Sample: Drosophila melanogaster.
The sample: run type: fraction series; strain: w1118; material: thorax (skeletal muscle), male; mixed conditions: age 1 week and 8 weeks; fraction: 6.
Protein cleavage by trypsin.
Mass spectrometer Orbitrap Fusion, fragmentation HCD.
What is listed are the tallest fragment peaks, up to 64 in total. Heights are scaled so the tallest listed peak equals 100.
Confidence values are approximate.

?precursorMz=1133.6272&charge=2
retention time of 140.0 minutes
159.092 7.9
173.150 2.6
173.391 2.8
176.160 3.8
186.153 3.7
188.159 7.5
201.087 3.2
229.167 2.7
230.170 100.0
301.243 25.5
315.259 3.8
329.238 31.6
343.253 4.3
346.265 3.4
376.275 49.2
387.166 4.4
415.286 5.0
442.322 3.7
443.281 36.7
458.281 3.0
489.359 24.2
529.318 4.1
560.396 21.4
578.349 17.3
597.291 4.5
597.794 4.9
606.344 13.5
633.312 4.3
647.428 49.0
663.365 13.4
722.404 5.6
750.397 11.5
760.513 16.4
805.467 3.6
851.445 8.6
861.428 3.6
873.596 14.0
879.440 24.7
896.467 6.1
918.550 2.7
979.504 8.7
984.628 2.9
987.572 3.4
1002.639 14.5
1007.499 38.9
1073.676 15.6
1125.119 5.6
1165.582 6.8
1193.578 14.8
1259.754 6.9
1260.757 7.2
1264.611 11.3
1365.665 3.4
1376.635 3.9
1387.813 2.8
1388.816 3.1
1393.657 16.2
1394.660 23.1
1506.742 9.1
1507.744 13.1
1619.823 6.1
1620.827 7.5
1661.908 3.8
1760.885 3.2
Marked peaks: 230.170 is intact tag, 376.275 is y(1), 647.428 is y(4), 1007.499 is b(7), 443.281 is b(2), 329.238 is b(1), 301.243 is a(1), 879.440 is b(6), 489.359 is y(2), 1394.660 is b(10) isotope, 560.396 is y(3), 578.349 is a(3), 760.513 is y(5), 1393.657 is b(10), 1073.676 is y(8), 1193.578 is b(8), 1002.639 is y(7), 873.596 is y(6), 606.344 is b(3), 663.365 is b(4), 1507.744 is b(11) isotope, 750.397 is b(5), 1264.611 is b(9), 1506.742 is b(11), 979.504 is a(7), 851.445 is a(6), 159.092 is immonium W, 1620.827 is b(12) isotope, 1260.757 is y(9) isotope, 1259.754 is y(9), 1165.582 is a(8), 1619.823 is b(12), 722.404 is a(5), 1125.119 is parent-NH3 2+, 415.286 is a(2), 387.166 is int WAE, 1376.635 is b(10)-NH3, 861.428 is b(6)-H2O, 1365.665 is a(10), 201.087 is int AE, 1388.816 is y(10) isotope, 984.628 is y(7)-H2O, 1387.813 is y(10)
Sequence: (tmt)-VNYGSEQWAELISALK(tmt)
Match probability: 0.99
Modifications: a TMT 6/10/11-plex tag on the N-terminus and a TMT 6/10/11-plex tag on K16
Elemental formula: C98[13C]8H166N22[15N]2O30
Calculated mass: 2265.2411 Da
Intensity explained: 90%
Bond coverage: 15 of 15
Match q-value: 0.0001
Order not fixed by the main ion series: none